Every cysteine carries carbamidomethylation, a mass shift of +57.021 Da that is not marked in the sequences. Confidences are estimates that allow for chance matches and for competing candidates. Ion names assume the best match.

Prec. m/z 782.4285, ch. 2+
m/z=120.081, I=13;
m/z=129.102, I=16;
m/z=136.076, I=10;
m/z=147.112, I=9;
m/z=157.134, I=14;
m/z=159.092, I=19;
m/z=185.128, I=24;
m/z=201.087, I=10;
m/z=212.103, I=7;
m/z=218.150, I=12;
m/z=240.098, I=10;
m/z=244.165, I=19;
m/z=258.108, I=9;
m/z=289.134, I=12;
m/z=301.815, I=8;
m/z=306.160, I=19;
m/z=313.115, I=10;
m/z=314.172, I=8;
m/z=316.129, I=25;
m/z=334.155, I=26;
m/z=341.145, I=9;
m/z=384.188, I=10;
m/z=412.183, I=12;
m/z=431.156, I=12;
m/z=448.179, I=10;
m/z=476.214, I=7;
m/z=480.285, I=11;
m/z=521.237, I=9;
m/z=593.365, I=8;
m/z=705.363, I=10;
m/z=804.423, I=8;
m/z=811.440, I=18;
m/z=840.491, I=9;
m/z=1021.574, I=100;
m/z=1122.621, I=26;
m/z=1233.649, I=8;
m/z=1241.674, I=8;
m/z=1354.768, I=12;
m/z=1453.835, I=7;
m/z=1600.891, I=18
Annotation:
129.102: y1-H2O
136.076: Imm-Y
147.112: y1
157.134: a2
185.128: b2
201.087: int(AE)
218.150: y2
240.098: int(EQ-H2O)
258.108: int(EQ)
314.172: b3
480.285: y4
593.365: y5
705.363: int(PLSMLY)
811.440: y7
1021.574: y9
1122.621: y10
1233.649: y11-NH3
Match: LAEQTPLSMLYVAK, near certain, 99%
Mods: none | Chemical formula: C71H118N16O21S | Mass error: +3.0 ppm | Matched intensity: 51% | Backbone bonds with an ion: 9 of 13 | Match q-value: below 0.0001 | Protein match: aldehyde dehydrogenase (NAD(+)) (SMACR_06449, A0A8S8ZH80) | Order not fixed by the main ion series: L1-A2, P6-L7, S8-M9, Y11-V12

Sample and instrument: Biological source: Sordaria macrospora. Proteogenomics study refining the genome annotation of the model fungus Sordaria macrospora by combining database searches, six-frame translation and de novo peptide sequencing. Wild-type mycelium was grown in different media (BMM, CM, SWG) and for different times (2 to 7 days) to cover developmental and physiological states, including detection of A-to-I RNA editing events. Recorded for this sample: strain: R19027 (wild type); genotype: wild type; genome: PRJNA391581; material: mycelium; time: 7 days; medium: BMM liquid medium; method: trypsin digestion, pH 8. Enzyme: trypsin.